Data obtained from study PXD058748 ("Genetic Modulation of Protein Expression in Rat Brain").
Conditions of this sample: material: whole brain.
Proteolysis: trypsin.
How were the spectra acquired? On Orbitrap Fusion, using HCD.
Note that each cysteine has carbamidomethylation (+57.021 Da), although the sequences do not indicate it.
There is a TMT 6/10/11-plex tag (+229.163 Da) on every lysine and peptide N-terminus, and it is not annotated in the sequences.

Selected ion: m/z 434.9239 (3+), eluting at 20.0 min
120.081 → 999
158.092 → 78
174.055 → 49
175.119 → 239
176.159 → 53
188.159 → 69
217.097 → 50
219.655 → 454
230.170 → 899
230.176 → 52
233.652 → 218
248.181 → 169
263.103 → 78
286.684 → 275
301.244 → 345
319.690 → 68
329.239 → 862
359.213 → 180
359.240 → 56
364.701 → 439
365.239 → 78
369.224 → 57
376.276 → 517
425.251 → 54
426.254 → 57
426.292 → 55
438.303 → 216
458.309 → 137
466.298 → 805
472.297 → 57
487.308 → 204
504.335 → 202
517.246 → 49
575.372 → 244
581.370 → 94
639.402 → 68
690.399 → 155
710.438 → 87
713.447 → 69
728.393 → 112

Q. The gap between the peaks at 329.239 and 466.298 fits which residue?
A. Spacing 137.059 -> histidine (H), residue mass 137.059.

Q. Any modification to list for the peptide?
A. None to report.

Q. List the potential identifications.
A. VHFDAQK 0.99

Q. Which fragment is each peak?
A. y1 376.276 | y2 504.335 | y3 575.372 | y4 690.399 | b1 329.239 | b2 466.298 | b2²⁺ 233.652 | b4 728.393 | b4²⁺ 364.701 | y2-NH3 487.308 | a1 301.244 | a2 438.303 | internal FD 263.103 | imm F 120.081 | cleaved tag 230.170

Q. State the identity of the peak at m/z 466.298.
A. The ion b2 accounts for m/z 466.298: the first 2 residues (VH), charge 1+.

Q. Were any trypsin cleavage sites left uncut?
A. No missed sites.

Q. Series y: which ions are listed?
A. y1, y2, y3 and y4.